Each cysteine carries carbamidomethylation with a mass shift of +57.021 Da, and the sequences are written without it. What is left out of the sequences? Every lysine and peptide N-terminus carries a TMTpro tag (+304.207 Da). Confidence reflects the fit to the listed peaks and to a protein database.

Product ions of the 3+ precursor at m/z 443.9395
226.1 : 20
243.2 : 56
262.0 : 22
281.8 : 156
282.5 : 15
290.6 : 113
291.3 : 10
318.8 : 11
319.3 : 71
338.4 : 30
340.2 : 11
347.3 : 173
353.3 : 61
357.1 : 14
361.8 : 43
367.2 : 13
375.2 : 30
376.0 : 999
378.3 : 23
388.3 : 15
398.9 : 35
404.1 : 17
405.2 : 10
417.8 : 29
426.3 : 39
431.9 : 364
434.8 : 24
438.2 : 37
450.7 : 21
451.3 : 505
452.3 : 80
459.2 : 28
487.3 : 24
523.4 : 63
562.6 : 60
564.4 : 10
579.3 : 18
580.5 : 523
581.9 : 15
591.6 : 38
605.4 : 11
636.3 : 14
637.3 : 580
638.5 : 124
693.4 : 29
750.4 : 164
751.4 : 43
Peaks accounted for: 451.3 [y1]; 693.4 [y3]; 347.3 [y3 2+]; 750.4 [y4]; 376.0 [y4 2+]; 523.4 [b2]; 580.5 [b3]; 290.6 [b3 2+]; 637.3 [b4]; 319.3 [b4 2+]; 452.3 [y1 iso1]; 638.5 [b4 iso1]; 751.4 [y4 iso1]
Peptide call: AFGGEIK
Confidence: firm, 99%
Runners-up: none
Elemental formula: C49[13C]14H102N10[15N]4O16 | Bond coverage: 4 of 6 | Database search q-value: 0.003 | Protein: Voltage-dependent calcium channel subunit alpha-2/delta-3 (Cacna2d3, Q9Z1L5) | Protein positions: 48-54 | Observed mass: 1328.797 Da | Order taken from the database: A1-F2, E5-I6

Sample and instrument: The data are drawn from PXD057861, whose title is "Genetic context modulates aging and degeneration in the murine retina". In terms of species, the sample is from Mus musculus. Recorded for this sample: material: retina; mixed conditions: nine mouse strains at 4, 12 and 18 months, both sexes, plus pooled carrier channel. Enzyme used for proteolysis: trypsin. Fragmentation: CID; instrument: Orbitrap Eclipse. Fragment masses are of low resolution, good to about 0.5 m/z.